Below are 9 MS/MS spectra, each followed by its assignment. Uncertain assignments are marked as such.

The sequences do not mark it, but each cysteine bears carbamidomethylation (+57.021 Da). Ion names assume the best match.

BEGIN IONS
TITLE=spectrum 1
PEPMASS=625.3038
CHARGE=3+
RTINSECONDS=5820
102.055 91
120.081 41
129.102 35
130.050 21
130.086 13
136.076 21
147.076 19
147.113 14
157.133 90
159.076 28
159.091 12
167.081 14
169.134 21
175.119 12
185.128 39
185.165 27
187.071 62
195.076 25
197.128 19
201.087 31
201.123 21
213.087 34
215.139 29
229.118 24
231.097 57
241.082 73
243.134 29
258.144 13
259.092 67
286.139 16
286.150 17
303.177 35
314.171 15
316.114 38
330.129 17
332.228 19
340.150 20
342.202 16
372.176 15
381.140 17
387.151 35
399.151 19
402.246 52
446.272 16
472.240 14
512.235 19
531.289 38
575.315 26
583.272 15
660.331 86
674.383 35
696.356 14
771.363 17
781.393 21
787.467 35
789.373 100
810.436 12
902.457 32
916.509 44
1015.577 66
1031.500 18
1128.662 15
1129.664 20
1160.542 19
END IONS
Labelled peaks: y1 +Q (147.08), y2 +R (303.18), y3 +V (402.25), y4 +E (531.29), y5 +E (660.33), y6 +E (789.37), y7 +I (902.46), y8 +E (1031.50), y9 +E (1160.54), b2 +AI (185.13), b3 +E (314.17), y1-NH3 (130.05), y2-NH3 (286.15), y6-H2O (771.36), b6-H2O (583.27), b7-H2O (696.36), a2 (157.13), internal EEG (316.11), internal IEE (372.18), imm E (102.06)
Best candidate: AIEEGTLEEIEEEVRQ, firm, 99%
PTMs: none; Share of listed intensity explained: 39%; Bond coverage: 11 of 15; Stretches of unproven order: A1-I2, E4-L7

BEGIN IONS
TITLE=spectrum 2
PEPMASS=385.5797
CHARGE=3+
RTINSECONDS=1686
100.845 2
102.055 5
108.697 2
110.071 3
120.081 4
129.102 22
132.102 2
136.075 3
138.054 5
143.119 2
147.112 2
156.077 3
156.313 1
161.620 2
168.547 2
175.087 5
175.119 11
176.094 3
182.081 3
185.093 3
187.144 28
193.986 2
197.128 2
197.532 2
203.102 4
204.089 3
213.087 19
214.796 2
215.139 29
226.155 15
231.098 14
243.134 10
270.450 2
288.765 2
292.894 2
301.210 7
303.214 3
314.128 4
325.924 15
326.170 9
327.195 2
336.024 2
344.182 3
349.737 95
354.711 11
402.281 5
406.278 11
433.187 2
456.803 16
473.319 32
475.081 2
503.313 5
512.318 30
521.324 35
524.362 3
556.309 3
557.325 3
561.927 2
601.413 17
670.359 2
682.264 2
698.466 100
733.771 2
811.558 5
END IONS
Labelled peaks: y1 +R (175.12), y2 +K (303.21), y3 +V (402.28), y4 +A (473.32), y5 +K (601.41), y5^2+ (301.21), y6 +P (698.47), y6^2+ (349.74), y7 +L (811.56), y7^2+ (406.28), y8^2+ +T (456.80), y9^2+ +E (521.32), b2 +IE (243.13), b3 +T (344.18), y9-H2O^2+ (512.32), b3-H2O (326.17), a2 (215.14), internal ET-CO (203.10), internal ET-H2O (213.09), internal PK (226.16), internal ET (231.10), imm E (102.06)
Best candidate: IETLPKAVKR, firm, 99%
PTMs: none; Share of listed intensity explained: 73%; Bond coverage: 9 of 9; Stretches of unproven order: none

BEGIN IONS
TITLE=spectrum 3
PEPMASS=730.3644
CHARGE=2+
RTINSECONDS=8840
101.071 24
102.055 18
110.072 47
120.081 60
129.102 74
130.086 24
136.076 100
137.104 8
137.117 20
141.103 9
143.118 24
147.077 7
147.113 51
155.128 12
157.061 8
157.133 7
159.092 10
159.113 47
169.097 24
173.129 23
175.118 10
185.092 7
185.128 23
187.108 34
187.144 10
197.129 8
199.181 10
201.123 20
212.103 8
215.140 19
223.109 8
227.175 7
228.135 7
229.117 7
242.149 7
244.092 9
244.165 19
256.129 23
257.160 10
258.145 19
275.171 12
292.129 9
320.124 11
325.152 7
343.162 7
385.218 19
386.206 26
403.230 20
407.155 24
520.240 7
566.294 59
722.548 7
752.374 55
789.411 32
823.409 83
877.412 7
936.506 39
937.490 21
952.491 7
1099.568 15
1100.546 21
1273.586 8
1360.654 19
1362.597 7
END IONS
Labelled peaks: y1 +K (147.11), y2 +Q (275.17), y3 +Q (403.23), y4 +Y (566.29), y5 +W (752.37), y6 +A (823.41), y11 (1360.65), b2 +VS (187.11), y1-H2O (129.10), y1-NH3 (130.09), y2-H2O (257.16), y2-NH3 (258.15), y3-H2O (385.22), y3-NH3 (386.21), b2-H2O (169.10), b3-H2O (256.13), b4-H2O (343.16), a2 (159.11), internal LA-CO (157.13), internal LA (185.13), internal YQ (292.13), imm Q (101.07), imm Y (136.08), imm W (159.09)
Best candidate: VSSSYLAWYQQK, firm, 99%
PTMs: none; Share of listed intensity explained: 56%; Bond coverage: 8 of 11; Stretches of unproven order: S3-L6

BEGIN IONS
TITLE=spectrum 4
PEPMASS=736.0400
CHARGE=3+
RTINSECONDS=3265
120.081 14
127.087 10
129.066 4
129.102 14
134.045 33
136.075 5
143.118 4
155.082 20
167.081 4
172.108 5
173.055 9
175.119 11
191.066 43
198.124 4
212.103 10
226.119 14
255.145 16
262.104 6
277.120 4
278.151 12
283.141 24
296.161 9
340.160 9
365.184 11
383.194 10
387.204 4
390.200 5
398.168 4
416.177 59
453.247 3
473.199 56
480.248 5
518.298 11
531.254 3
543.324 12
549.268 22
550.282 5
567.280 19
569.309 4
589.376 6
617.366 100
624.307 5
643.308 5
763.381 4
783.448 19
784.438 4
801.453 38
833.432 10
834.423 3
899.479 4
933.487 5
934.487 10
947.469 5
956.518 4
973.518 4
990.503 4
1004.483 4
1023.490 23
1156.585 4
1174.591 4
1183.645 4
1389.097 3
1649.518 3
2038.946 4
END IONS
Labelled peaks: y1 +D (134.05), y2 +G (191.07), y3 +A (262.10), y5 +PG (416.18), y6 +G (473.20), y8 +GL (643.31), y11 +PPW (1023.49), b4 (518.30), b5 +V (617.37), b7 +PS (801.45), b11 (1183.65), y2-H2O (173.06), y5-H2O (398.17), b3-H2O (387.20), b7-H2O (783.45), internal GP-CO (127.09), internal GA (129.07), internal GP (155.08), internal GPG (212.10), internal PGA (226.12), internal FE (277.12), internal PPT-H2O (278.15), internal GPGA (283.14), internal PPT (296.16), internal SPPT (383.19), internal FEL (390.20), internal PSPPT (480.25), internal PSPPTS (567.28), imm F (120.08)
Best candidate: KFELVPSPPTSPPWGLGPGAGD, good, 90%
PTMs: none; Share of listed intensity explained: 72%; Bond coverage: 10 of 21; Stretches of unproven order: K1-L4, P6-S7, P8-S11, P12-W14, G15-L16, P18-G19

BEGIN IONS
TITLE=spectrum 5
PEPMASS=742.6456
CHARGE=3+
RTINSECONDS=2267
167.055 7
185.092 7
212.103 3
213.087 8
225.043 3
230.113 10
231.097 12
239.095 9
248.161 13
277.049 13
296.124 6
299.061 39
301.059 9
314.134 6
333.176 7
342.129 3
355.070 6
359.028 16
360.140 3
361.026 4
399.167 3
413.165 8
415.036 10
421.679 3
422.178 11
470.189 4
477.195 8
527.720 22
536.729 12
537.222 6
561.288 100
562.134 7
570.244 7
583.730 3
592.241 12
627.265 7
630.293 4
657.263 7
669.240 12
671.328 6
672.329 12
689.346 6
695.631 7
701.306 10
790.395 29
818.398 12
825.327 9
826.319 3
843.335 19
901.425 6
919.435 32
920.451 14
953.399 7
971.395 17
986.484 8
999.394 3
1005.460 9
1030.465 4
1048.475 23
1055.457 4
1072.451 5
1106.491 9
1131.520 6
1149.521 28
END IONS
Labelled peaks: y2 +TK (248.16), y5 +PSE (561.29), y6 +Q (689.35), y7 +T (790.40), y8 +E (919.44), y9 +E (1048.48), y10 +T (1149.52), y6-H2O (671.33), y8-H2O (901.43), y9-H2O (1030.47), y10-H2O (1131.52), y11-H2O^2+ (630.29), y17-H2O^2+ (953.40), internal PSE-H2O (296.12), internal PSE (314.13), internal TEE-H2O (342.13), internal TEE (360.14)
Best candidate: [Acetyl]-M[Oxidation]LDEEGDTQTEETQPSETK, good, 90%
PTMs: acetylation on the N-terminus and oxidation on M1; Share of listed intensity explained: 39%; Bond coverage: 7 of 18; Stretches of unproven order: M1-Q9, P15-E17, T18-K19

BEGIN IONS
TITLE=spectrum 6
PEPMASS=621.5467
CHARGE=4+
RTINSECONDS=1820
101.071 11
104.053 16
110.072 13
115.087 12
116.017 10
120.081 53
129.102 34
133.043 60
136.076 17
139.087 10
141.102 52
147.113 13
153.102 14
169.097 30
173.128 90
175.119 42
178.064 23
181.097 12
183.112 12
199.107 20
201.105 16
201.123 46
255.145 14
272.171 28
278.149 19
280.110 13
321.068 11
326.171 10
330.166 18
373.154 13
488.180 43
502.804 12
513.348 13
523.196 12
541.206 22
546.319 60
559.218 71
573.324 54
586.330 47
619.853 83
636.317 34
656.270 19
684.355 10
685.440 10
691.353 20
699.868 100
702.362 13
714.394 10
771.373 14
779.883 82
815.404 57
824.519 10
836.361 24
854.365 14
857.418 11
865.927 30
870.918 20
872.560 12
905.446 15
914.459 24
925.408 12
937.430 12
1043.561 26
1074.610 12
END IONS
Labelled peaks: y1 +R (175.12), y2 +P (272.17), y4 +KL (513.35), y8^2+ (502.80), y9^2+ +S (546.32), y10^2+ +F (619.85), y11^2+ +C (699.87), y12^2+ +C (779.88), y13^2+ +A (815.40), y14^2+ +T (865.93), y15^2+ +P (914.46), b2 +AP (169.10), b6 (559.22), b7 +P (656.27), b9 +PT (854.37), b10 +A (925.41), y2-NH3 (255.15), y9-NH3 (1074.61), y11-NH3^2+ (691.35), y12-NH3^2+ (771.37), y14-NH3^2+ (857.42), y15-H2O^2+ (905.45), b6-H2O (541.21), b9-H2O (836.36), a2 (141.10), internal PT-H2O (181.10), internal PT (199.11), internal CC (321.07), internal PMGS (373.15), internal PMGSD (488.18), imm M (104.05), imm F (120.08), imm C(cam) (133.04), imm Y (136.08)
Best candidate: APMGSDPPTACCFSYTARKLPR, firm, 98%
PTMs: only the fixed ones; Share of listed intensity explained: 64%; Bond coverage: 13 of 21; Stretches of unproven order: A1-P2, M3-D6, Y15-R18, K19-L20

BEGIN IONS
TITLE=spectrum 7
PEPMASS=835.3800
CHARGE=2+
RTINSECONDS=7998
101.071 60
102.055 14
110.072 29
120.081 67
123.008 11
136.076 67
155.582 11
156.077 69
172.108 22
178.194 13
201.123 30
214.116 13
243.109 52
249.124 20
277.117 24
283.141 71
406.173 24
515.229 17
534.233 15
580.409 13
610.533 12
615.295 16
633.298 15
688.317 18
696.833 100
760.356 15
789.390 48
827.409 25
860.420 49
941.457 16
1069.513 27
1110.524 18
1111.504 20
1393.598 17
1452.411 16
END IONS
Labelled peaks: y1 +H (156.08), y2 +S (243.11), y3 +Y (406.17), y4 +Q (534.23), y5 +V (633.30), y7 +GV (789.39), y8 +A (860.42), y10 +SY (1110.52), y13^2+ +PGQ (696.83), b2 +FE (277.12), y5-H2O (615.30), y13-NH3^2+ (688.32), a2 (249.12), internal PGQ (283.14), imm Q (101.07), imm E (102.06), imm H (110.07), imm F (120.08), imm Y (136.08)
Best candidate: FEPGQSYAGVVQYSH via the M+1 peak, tentative, 60%; alternatively FEPGQ[Deamidated]SYAGVVQYSH, speculative, 30%

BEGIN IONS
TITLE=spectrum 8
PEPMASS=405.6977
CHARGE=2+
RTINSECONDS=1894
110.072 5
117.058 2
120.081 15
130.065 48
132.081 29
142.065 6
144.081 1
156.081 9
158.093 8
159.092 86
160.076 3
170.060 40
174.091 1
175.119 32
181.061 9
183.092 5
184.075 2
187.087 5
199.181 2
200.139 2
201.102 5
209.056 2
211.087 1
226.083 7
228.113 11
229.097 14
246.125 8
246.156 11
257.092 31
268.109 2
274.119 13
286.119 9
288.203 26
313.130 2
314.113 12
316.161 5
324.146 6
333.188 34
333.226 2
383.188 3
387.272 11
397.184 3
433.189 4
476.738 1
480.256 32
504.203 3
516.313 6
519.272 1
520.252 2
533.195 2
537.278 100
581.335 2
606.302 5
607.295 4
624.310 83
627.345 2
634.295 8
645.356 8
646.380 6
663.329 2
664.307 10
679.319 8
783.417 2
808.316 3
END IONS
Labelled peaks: y1 +R (175.12), y2 +A (246.16), y3 +S (333.19), y4 +F (480.26), y5 +G (537.28), y6 +S (624.31), b2 +WS (274.12), y1-NH3 (158.09), y3-NH3 (316.16), y5-H2O (519.27), y5-NH3 (520.25), y6-H2O (606.30), b3-H2O (313.13), a2 (246.13), precursor-NH3^2+ (397.18), imm F (120.08), imm W (159.09)
Best candidate: WSGFSAR, firm, 99%
PTMs: none; Share of listed intensity explained: 54%; Bond coverage: 6 of 6; Stretches of unproven order: none

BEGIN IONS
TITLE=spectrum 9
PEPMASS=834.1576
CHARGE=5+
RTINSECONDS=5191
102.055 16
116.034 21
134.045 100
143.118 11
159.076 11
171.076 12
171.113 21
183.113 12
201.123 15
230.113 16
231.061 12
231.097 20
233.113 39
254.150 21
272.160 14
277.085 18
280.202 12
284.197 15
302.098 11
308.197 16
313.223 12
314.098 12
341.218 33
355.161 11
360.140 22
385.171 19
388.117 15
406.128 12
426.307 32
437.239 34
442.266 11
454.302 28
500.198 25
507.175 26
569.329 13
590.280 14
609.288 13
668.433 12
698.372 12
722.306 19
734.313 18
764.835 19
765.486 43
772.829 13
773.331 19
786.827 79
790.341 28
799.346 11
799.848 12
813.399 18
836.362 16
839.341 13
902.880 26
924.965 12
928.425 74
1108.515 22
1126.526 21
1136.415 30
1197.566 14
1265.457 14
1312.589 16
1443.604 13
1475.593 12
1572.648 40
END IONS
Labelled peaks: y1 +D (134.05), y2 +V (233.11), y16^2+ (902.88), b2 +LG (171.11), b3 +L (284.20), b4 +G (341.22), b5 +I (454.30), b6 +D (569.33), b7 +E (698.37), b8 +D (813.40), b9 +D (928.43), b11 +PT (1126.53), b12 +A (1197.57), b13 +D (1312.59), y1-H2O (116.03), b11-H2O (1108.52), a2 (143.12), a4 (313.22), a5 (426.31), internal SAA (230.11), internal AVT-H2O (254.15), internal AVT (272.16), internal ADD (302.10), internal PPL (308.20), internal TEE (360.14), internal DPTA (385.17), internal EEM[Oxidation]-H2O (388.12), internal EEM[Oxidation] (406.13), internal PPLE (437.24), internal PTADD (500.20), internal TEEM[Oxidation] (507.18), internal PPLEGD (609.29), imm E (102.06)
Best candidate: LGLGIDEDDPTADDTSAAVTEEM[Oxidation]PPLEGDDDTSRMEEVD, fair, 80%; alternatively LGLGIDEDDPTADDTSAAVTEEMPPLEGDDDTSRM[Oxidation]EEVD, speculative, 5%

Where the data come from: organism=Homo sapiens. Ion dissociation was performed by HCD.